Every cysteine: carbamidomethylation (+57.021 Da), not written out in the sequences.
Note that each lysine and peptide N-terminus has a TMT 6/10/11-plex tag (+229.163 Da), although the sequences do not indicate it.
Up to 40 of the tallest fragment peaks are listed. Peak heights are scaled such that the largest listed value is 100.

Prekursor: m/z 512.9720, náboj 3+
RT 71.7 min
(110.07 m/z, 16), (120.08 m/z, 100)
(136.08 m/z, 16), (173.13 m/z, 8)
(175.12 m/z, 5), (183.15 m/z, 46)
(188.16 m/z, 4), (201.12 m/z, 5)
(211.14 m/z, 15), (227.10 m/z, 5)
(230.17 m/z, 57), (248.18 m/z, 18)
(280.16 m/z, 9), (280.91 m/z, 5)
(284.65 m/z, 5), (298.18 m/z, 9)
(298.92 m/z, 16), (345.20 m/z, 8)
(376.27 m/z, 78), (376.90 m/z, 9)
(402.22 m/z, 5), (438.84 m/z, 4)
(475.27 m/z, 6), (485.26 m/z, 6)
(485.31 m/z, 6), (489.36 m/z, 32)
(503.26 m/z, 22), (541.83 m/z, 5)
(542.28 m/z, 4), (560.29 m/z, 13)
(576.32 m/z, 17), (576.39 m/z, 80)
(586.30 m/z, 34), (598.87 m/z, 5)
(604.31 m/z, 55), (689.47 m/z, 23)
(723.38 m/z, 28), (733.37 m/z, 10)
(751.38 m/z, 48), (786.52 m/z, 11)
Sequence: DGTTFPLSLK
Match confidence: firm
Mods: only the fixed ones
Formula: C65[13C]8H119N13[15N]2O20
Theoretical neutral mass: 1535.8965 Da
Precursor mass error: -1.5 ppm
Explained intensity: 84%
Bonds covered: 9 of 9
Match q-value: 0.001
Protein match: PAS domain-containing serine/threonine-protein kinase (Pask, Q8CEE6)
Position in protein: 303-312
Stretches of unproven order: none
Labelled peaks:
* 376.27 = y1
* 489.36 = y2
* 576.39 = y3
* 689.47 = y4
* 786.52 = y5
* 345.20 = b1
* 402.22 = b2
* 503.26 = b3
* 604.31 = b4
* 751.38 = b5
* 485.26 = b3-H2O
* 586.30 = b4-H2O
* 733.37 = b5-H2O
* 475.27 = a3
* 576.32 = a4
* 723.38 = a5
* 173.13 = int LS-CO
* 183.15 = int PL-CO
* 201.12 = int LS
* 211.14 = int PL
* 280.16 = int PLS-H2O
* 298.18 = int PLS
* 120.08 = Imm-F
* 230.17 = tag ion

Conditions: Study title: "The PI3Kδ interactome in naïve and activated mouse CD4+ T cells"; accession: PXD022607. The sample was prepared from Mus musculus. Protein digestion was performed with trypsin. Spectra were acquired by HCD fragmentation; the instrument was Q Exactive Plus.